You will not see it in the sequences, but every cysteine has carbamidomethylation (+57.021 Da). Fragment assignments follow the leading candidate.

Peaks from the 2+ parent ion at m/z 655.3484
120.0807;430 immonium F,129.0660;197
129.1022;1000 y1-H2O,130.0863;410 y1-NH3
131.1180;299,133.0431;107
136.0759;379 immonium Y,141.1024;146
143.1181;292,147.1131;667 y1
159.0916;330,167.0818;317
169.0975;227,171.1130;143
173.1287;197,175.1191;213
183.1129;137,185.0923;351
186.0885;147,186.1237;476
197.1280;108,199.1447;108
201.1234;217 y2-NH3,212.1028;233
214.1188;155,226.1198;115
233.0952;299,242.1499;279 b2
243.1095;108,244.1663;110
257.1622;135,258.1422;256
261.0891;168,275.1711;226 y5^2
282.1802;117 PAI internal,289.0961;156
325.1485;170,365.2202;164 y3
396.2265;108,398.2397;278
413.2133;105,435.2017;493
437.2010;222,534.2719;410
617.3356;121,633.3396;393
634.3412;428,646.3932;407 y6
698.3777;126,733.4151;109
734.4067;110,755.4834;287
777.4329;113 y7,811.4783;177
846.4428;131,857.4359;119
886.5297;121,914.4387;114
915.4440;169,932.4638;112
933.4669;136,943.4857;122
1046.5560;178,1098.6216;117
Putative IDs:
#1 LQQYMPAIFAK | 90%
Mods: none; Bonds covered: 6 of 10; Observed mass: 1308.682 Da; Order not fixed by the main ion series: L1-Q2, Q3-Y4, A7-I8, F9-A10

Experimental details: Conditions of this sample: organism: Metallosphaera javensis; material: whole cells; treatment: none (host monoculture). Proteolysis: trypsin. Spectra from Orbitrap Exploris 480, fragmentation method HCD.